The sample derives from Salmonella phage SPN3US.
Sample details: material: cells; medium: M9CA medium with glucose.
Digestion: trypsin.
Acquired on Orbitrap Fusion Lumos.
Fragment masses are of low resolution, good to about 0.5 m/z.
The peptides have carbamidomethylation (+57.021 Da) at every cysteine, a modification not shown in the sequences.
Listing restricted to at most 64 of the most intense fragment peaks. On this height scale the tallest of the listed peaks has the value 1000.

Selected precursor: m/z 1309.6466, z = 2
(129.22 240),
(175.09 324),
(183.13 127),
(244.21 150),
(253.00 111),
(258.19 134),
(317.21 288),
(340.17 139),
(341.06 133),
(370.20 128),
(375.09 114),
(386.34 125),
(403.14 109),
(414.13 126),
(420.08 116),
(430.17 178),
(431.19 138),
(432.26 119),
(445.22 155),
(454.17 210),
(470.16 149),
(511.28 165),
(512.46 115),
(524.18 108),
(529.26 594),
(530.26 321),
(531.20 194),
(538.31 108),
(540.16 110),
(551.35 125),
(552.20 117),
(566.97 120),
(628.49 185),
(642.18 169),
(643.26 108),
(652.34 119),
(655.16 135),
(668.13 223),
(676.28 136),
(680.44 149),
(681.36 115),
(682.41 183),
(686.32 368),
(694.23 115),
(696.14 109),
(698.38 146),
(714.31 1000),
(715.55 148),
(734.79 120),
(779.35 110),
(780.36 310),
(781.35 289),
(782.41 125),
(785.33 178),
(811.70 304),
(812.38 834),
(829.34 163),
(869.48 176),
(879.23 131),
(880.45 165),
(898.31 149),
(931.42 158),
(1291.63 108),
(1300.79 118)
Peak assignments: y1 175.09 | y6 714.31 | y7 829.34 | b4 445.22 | b6 686.32 | b7 785.33 | b8-18 880.45 | precursor-18^2 1300.79
Possible peptides: {"TDLDKLVIEM(+15.99)ETNGTIDPEEAIR": "90%"}
Mods: oxidation on M10
Bonds covered: 6 of 22
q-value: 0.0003
Observed mass: 2617.279 Da